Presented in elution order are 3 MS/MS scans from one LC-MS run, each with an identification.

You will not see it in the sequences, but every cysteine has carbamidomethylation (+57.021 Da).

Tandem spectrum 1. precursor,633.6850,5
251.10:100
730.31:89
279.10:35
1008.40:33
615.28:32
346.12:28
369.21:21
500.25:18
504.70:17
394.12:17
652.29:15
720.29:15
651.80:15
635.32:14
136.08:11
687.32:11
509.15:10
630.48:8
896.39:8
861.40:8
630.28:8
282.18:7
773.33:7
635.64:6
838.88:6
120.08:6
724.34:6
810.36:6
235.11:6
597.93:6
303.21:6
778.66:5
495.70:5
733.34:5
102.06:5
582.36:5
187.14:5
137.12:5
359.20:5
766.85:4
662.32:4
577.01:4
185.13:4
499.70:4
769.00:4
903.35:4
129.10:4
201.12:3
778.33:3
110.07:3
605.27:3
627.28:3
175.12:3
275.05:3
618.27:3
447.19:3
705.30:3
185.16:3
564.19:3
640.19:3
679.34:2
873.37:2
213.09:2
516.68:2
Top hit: RDFYAAHPSADAAN(deam)GSNEDRGEVADEDKR
Estimated probability: 0.90
PTMs: deamidation on N14; Chemical formula: C129H194N42O52; Calculated monoisotopic mass: 3163.3827 Da; Intensity explained: 22%; Organism: Homo sapiens; Stretches of unproven order: R1-A6, P8-A12, N17-E22, E26-D27
What each peak is: [(175.12, "y1"), (303.21, "y2"), (662.32, "y5"), (733.34, "y6"), (766.85, "y13(2+)"), (810.36, "y14(2+)"), (838.88, "y15(2+)"), (896.39, "y16(2+)"), (597.93, "y16(3+)"), (724.34, "b6"), (861.40, "b7"), (651.80, "b12(2+)"), (687.32, "b13(2+)"), (773.33, "b15(2+)"), (778.33, "b22(3+)"), (873.37, "b25(3+)"), (630.28, "p-NH3(5+)"), (102.06, "imm(E)"), (110.07, "imm(H)"), (120.08, "imm(F)"), (136.08, "imm(Y)"), (652.29, "b12(2+) iso1"), (778.66, "b22(3+) iso1")]

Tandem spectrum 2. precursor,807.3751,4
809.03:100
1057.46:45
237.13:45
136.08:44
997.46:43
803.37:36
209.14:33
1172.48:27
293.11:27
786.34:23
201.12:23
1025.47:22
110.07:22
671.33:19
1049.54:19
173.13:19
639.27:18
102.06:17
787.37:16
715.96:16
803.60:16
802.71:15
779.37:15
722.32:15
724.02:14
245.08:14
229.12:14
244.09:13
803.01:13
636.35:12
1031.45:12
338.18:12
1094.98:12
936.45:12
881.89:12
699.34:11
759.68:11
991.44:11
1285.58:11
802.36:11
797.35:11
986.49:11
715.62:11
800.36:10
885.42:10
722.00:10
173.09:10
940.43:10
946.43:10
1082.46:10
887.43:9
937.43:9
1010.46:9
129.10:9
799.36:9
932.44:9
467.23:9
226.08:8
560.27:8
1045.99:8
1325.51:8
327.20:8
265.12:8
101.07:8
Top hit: HVATVQNEEEAQKGKNYQN(deam)GDVFGDEYR
Estimated probability: 0.90
PTMs: deamidation on N19; Chemical formula: C137H204N40O51; Calculated monoisotopic mass: 3225.4599 Da; Intensity explained: 39%; Organism: Homo sapiens; Stretches of unproven order: H1-V2, A3-Q6, N7-K13, G14-Q18, G20-D21, G24-D25, Y27-R28
What each peak is: [(338.18, "y2"), (467.23, "y3"), (639.27, "y5"), (786.34, "y6"), (885.42, "y7"), (1057.46, "y9"), (1172.48, "y10"), (881.89, "y15(2+)"), (997.46, "y26(3+)"), (237.13, "b2"), (636.35, "b6"), (724.02, "b19(3+)"), (937.43, "y16-NH3(2+)"), (991.44, "b9-NH3"), (1285.58, "b23-H2O(2+)"), (209.14, "a2"), (101.07, "imm(Q)"), (102.06, "imm(E)"), (110.07, "imm(H)"), (136.08, "imm(Y)")]

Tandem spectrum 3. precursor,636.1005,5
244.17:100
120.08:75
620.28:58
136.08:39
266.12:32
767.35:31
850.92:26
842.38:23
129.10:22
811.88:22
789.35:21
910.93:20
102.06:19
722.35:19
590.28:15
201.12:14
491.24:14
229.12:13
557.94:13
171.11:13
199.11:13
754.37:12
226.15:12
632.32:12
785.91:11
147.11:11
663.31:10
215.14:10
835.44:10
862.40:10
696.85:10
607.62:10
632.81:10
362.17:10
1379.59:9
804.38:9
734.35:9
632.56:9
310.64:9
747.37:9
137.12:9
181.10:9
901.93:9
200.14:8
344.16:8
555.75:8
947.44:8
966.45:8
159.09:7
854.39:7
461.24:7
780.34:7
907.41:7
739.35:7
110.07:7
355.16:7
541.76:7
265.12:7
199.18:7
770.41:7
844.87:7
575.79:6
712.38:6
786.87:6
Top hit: HQPQEFPTYVEPTN(deam)DEICEAFRKDPK
Estimated probability: 0.99
PTMs: deamidation on N14; Chemical formula: C140H206N36O47S; Calculated monoisotopic mass: 3175.4557 Da; Intensity explained: 69%; Organism: Homo sapiens; Stretches of unproven order: H1-Q2, P3-Q4, P7-E11, E16-I17, C18-D24
What each peak is: [(147.11, "y1"), (244.17, "y2"), (575.79, "y9(2+)"), (696.85, "y11(2+)"), (754.37, "y12(2+)"), (811.88, "y13(2+)"), (862.40, "y14(2+)"), (910.93, "y15(2+)"), (607.62, "y15(3+)"), (266.12, "b2"), (491.24, "b4"), (620.28, "b5"), (310.64, "b5(2+)"), (767.35, "b6"), (129.10, "y1-H2O"), (226.15, "y2-H2O"), (901.93, "y15-H2O(2+)"), (966.45, "y16-H2O(2+)"), (947.44, "b8-H2O"), (555.75, "b9-H2O(2+)"), (739.35, "a6"), (171.11, "PT-CO internal"), (181.10, "PT-H2O internal"), (199.11, "PT internal"), (201.12, "VE-CO internal"), (229.12, "VE internal"), (265.12, "TY internal"), (344.16, "PTY-H2O internal"), (355.16, "PQE internal"), (362.17, "PTY internal"), (461.24, "PTYV internal"), (590.28, "PTYVE internal"), (102.06, "imm(E)"), (110.07, "imm(H)"), (120.08, "imm(F)"), (136.08, "imm(Y)")]

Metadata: Source organism: Homo sapiens. Experimental condition: material: prostate tissue, FFPE radical prostatectomy; extract: whole cell protein extract, FASP digest; method: super-SILAC spike-in, SAX fractionation, Q Exactive. Enzymatic digestion was performed using trypsin. MS/MS fragmentation: HCD.